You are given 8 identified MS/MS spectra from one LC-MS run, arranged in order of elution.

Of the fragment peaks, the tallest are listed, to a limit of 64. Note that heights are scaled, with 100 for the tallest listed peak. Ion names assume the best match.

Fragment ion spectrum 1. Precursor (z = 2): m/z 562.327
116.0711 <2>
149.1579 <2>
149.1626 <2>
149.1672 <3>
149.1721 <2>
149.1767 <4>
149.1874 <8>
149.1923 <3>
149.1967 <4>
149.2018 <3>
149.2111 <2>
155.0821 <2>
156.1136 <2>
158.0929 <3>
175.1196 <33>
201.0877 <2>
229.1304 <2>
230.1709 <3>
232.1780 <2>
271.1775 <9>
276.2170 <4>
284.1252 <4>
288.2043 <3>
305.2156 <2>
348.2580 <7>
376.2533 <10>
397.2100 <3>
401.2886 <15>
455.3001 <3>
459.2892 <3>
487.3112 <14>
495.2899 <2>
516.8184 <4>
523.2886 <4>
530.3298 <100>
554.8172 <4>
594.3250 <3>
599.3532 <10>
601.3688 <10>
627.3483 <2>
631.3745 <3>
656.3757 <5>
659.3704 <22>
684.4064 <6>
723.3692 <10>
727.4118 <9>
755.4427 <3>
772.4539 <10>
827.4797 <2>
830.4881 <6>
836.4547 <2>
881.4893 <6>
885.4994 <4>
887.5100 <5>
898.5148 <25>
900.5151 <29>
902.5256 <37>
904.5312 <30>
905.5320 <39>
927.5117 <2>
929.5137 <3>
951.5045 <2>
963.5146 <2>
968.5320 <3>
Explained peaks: 175.1196 is y1 +R | 288.2043 is y2 +L | 401.2886 is y3 +I | 530.3298 is y4 +E | 601.3688 is y5 +A | 376.2533 is b1 +[TMTpro]-A | 523.2886 is b2 +M[Oxidation] | 594.3250 is b3 +A | 723.3692 is b4 +E | 836.4547 is b5 +I | 158.0929 is y1-NH3 | 271.1775 is y2-NH3 | 684.4064 is y6-CH4SO | 459.2892 is b2-CH4SO | 659.3704 is b4-CH4SO | 772.4539 is b5-CH4SO | 348.2580 is a1 | 495.2899 is a2 | 305.2156 is whole tag
Peptide matches:
* [TMTpro]-AM[Oxidation]AEILR: 0.99
Molecular formula: C42[13C]7H87N11[15N]2O14S | Cleavages seen: 6 of 6 | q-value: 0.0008 | Neutral mass: 1122.639 Da

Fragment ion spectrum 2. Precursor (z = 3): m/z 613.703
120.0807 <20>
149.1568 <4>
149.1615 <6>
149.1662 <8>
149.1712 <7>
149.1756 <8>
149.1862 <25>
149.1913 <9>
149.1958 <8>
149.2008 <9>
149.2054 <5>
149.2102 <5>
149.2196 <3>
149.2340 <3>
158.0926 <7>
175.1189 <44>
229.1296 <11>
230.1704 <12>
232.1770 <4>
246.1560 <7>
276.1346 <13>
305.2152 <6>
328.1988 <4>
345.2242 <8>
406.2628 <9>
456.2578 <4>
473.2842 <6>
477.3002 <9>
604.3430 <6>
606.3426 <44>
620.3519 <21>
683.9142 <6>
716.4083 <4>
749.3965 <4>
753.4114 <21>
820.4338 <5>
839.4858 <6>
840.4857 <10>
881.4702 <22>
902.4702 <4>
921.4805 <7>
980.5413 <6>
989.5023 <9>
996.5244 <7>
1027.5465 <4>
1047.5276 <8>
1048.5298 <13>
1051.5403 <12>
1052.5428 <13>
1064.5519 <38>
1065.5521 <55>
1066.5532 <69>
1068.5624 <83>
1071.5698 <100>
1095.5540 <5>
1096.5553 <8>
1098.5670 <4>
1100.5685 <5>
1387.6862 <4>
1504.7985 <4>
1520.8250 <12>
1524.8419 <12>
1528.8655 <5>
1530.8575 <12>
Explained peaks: 175.1189 is y1 +R | 246.1560 is y2 +A | 473.2842 is y4 +NI | 716.4083 is y7 +TAA | 902.4702 is y9 +GE | 989.5023 is y10 +S | 683.9142 is b8²⁺ | 158.0926 is y1-NH3 | 229.1296 is y2-NH3 | 456.2578 is y4-NH3 | 305.2152 is whole tag
Peptide matches:
* [TMTpro]-LK[TMTpro]SGETAANIAR: 0.90
Molecular formula: C67[13C]14H141N19[15N]4O24 | Cleavages seen: 6 of 11 | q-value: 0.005 | Protein: Adhesion G protein-coupled receptor L3 (Adgrl3, Q80TS3) | Neutral mass: 1838.087 Da
Looks chimeric with: [TMTpro]-TAEFQVAR, 2+, precursor 613.35. Ions: 345.2242 is y3 | 477.3002 is b2 | 606.3426 is b3 | 620.3519 is y5 | 749.3965 is y6 | 753.4114 is b4 | 820.4338 is y7 | 881.4702 is b5 | 980.5413 is b6

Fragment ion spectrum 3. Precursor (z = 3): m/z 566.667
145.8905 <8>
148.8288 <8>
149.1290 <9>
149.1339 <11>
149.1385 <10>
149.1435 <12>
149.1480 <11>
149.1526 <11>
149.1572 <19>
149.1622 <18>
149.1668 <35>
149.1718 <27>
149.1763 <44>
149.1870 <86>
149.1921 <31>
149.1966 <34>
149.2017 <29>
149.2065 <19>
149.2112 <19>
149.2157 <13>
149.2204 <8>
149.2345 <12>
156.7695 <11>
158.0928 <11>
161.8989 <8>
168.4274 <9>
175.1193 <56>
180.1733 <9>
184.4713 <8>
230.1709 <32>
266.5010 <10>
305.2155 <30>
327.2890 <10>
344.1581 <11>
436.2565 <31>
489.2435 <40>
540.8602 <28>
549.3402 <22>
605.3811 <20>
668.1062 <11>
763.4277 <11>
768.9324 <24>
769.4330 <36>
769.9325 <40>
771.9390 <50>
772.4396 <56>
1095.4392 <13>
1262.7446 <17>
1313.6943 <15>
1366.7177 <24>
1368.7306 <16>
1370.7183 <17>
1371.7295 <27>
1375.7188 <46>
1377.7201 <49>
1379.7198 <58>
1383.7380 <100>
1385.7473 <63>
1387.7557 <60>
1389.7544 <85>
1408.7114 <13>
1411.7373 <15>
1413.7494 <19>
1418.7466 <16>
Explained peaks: 175.1193 is y1 +R | 489.2435 is y4 +QGE | 1262.7446 is y8 | 436.2565 is b1 +[TMTpro]-M | 549.3402 is b2 +L | 540.8602 is b4²⁺ +VK[TMTpro] | 605.3811 is b5²⁺ +E | 158.0928 is y1-NH3 | 344.1581 is y3-NH3 | 305.2155 is whole tag
Peptide matches:
* [TMTpro]-MLVK[TMTpro]EQGER: 0.90
Molecular formula: C61[13C]14H130N16[15N]4O21S | Cleavages seen: 5 of 8 | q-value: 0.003 | Protein: Coronin-1B (Coro1b, Q9WUM3) | Neutral mass: 1696.979 Da

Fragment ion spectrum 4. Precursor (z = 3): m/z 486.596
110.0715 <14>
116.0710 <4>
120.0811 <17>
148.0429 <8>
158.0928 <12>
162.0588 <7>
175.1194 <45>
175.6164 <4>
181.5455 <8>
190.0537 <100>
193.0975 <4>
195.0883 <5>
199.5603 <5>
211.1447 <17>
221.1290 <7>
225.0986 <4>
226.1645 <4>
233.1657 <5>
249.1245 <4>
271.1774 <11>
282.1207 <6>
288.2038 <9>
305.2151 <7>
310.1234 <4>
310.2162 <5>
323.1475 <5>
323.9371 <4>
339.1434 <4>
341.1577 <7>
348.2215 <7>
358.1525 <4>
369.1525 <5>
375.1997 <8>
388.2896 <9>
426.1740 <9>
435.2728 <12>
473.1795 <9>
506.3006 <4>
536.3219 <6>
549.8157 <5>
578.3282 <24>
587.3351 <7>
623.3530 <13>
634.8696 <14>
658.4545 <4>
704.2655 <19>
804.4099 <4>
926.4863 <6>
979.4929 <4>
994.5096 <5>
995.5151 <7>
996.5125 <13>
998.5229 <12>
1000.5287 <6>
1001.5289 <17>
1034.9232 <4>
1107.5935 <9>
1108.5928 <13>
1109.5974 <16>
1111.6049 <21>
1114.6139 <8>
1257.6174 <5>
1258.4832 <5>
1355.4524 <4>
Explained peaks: 175.1194 is y1 +R | 375.1997 is y3 +AE | 506.3006 is y6²⁺ +GFK[TMTpro] | 549.8157 is y7²⁺ +S | 578.3282 is y8²⁺ +G | 634.8696 is y9²⁺ +L | 190.0537 is b1 +[Acetyl]-M[Oxidation] | 158.0928 is y1-NH3 | 162.0588 is a1 | 120.0811 is immonium F | 305.2151 is whole tag
Peptide matches:
* [Acetyl]-M[Oxidation]LGSGFK[TMTpro]AER: 0.99
Molecular formula: C57[13C]7H105N15[15N]2O19S | Cleavages seen: 6 of 9 | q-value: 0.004 | Protein: IST1 homolog (Ist1, Q9CX00) | Neutral mass: 1456.766 Da

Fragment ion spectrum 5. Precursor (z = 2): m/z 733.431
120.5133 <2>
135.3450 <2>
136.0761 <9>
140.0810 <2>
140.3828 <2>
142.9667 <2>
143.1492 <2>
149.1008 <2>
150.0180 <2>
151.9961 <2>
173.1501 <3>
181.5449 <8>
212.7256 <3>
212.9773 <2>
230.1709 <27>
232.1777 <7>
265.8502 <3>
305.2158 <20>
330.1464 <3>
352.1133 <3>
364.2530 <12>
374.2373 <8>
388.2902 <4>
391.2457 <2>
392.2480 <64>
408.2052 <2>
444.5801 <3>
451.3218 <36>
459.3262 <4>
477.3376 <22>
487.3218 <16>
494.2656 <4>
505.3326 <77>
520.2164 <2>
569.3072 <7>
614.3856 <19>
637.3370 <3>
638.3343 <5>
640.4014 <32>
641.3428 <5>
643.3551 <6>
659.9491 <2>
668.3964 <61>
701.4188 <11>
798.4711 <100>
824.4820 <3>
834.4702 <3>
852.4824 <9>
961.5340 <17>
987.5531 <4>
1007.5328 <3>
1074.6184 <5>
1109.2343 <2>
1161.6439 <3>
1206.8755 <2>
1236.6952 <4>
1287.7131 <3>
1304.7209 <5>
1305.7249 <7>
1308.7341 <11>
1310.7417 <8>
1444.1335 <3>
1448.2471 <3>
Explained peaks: 451.3218 is y1 +K[TMTpro] | 614.3856 is y2 +Y | 701.4188 is y3 +S | 798.4711 is y4 +P | 961.5340 is y5 +Y | 1074.6184 is y6 +L | 392.2480 is b1 +[TMTpro]-S | 505.3326 is b2 +L | 668.3964 is b3 +Y | 852.4824 is b5 +PS | 487.3218 is b2-H2O | 834.4702 is b5-H2O | 364.2530 is a1 | 477.3376 is a2 | 640.4014 is a3 | 824.4820 is a5 | 136.0761 is immonium Y | 305.2158 is whole tag
Peptide matches:
* [TMTpro]-SLYPSYK[TMTpro]: 0.99
Molecular formula: C57[13C]14H110N10[15N]4O18 | Cleavages seen: 6 of 6 | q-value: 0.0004 | Protein: Guanine deaminase (Gda, Q9R111) | Neutral mass: 1464.847 Da

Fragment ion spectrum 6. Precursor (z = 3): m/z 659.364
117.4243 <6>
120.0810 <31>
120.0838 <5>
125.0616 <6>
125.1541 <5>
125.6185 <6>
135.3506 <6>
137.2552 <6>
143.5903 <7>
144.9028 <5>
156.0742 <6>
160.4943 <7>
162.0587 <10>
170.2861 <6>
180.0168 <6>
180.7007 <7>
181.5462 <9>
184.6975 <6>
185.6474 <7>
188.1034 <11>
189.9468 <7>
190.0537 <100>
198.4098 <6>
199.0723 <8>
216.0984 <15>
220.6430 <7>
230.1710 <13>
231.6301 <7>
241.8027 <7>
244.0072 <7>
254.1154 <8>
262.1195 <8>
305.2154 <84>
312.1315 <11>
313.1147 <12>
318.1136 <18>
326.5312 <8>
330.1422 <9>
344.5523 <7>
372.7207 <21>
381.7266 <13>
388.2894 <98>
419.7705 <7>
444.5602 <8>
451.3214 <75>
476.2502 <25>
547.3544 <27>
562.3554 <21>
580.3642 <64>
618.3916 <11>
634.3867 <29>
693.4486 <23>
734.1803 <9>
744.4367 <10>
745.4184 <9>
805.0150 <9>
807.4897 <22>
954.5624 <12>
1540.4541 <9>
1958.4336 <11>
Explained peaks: 451.3214 is y1 +K[TMTpro] | 580.3642 is y2 +E | 693.4486 is y3 +L | 807.4897 is y4 +N | 954.5624 is y5 +F | 190.0537 is b1 +[Acetyl]-M[Oxidation] | 318.1136 is b2 +Q | 476.2502 is b5²⁺ +SNK[TMTpro] | 562.3554 is y2-H2O | 254.1154 is b2-CH4SO | 162.0587 is a1 | 312.1315 is internal-QSN-H2O | 330.1422 is internal-QSN | 618.3916 is internal-NK[TMTpro]A | 634.3867 is internal-SNK[TMTpro] | 120.0810 is immonium F | 305.2154 is whole tag
Peptide matches:
* [Acetyl]-M[Oxidation]QSNK[TMTpro]AFNLEK[TMTpro]: 0.99
Molecular formula: C74[13C]14H144N18[15N]4O26S | Cleavages seen: 8 of 10 | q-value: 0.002 | Protein: Non-POU domain-containing octamer-binding protein (Nono, Q99K48) | Neutral mass: 1975.070 Da

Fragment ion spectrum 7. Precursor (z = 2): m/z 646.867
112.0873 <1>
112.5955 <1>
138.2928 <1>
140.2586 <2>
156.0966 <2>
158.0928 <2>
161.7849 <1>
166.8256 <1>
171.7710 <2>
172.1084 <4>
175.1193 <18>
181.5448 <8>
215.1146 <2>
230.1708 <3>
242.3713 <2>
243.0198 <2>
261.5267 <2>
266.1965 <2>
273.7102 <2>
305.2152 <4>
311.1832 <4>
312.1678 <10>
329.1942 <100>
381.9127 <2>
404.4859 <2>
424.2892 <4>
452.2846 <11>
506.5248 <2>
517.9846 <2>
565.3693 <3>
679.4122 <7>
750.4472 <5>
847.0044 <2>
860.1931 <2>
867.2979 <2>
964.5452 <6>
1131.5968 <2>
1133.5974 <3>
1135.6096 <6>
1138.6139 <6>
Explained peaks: 175.1193 is y1 +R | 329.1942 is y3 +PG | 452.2846 is b1 +[TMTpro]-F | 565.3693 is b2 +L | 679.4122 is b3 +N | 750.4472 is b4 +A | 964.5452 is b6 +VD | 158.0928 is y1-NH3 | 215.1146 is y2-NH3 | 311.1832 is y3-H2O | 312.1678 is y3-NH3 | 424.2892 is a1 | 112.0873 is immonium R-NH3 | 305.2152 is whole tag
Peptide matches:
* [TMTpro]-FLNAVDPGR: 0.99
Molecular formula: C52[13C]7H94N14[15N]2O16 | Cleavages seen: 6 of 8 | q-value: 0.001 | Protein: Spectrin alpha chain, erythrocytic 1 (Spta1, P08032) | Neutral mass: 1291.719 Da

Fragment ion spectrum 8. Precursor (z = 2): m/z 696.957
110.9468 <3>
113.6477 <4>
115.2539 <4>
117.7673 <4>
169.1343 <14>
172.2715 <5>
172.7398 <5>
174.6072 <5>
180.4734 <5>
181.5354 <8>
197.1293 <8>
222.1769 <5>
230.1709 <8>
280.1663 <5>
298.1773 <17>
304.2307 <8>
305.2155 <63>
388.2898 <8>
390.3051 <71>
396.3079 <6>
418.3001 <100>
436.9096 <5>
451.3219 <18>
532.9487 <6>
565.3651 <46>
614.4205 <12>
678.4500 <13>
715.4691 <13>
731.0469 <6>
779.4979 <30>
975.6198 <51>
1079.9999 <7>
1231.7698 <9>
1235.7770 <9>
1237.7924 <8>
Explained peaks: 451.3219 is y1 +K[TMTpro] | 565.3651 is y2 +N | 678.4500 is y3 +I | 779.4979 is y4 +T | 975.6198 is y6 +PV | 418.3001 is b1 +[TMTpro]-L | 614.4205 is b3 +PV | 715.4691 is b4 +T | 390.3051 is a1 | 169.1343 is internal-PV-CO | 197.1293 is internal-PV | 280.1663 is internal-PVT-H2O | 298.1773 is internal-PVT | 305.2155 is whole tag
Peptide matches:
* [TMTpro]-LPVTINK[TMTpro]: 0.99
Molecular formula: C52[13C]14H115N11[15N]4O16 | Cleavages seen: 5 of 6 | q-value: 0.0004 | Protein: AP-2 complex subunit alpha-1 (Ap2a1, P17426) | Neutral mass: 1391.899 Da

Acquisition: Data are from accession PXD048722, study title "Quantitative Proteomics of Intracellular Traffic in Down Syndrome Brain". The sample comes from Mus musculus. Cortex synaptic (Triton-insoluble) fraction; urea/thiourea extraction, barocycler trypsin digestion, TMTpro 16plex labelling, high-pH reversed-phase fractionation with concatenation; nanoLC C18 on Orbitrap Eclipse with FAIMS (CV -45/-60/-75), HCD MS2. Conditions of this sample: strain: Ts65Dn x B6C3F1 offspring; material: cerebral cortex synaptic fraction; extract: Triton-insoluble synaptic fraction. Digestion of the proteins employed trypsin.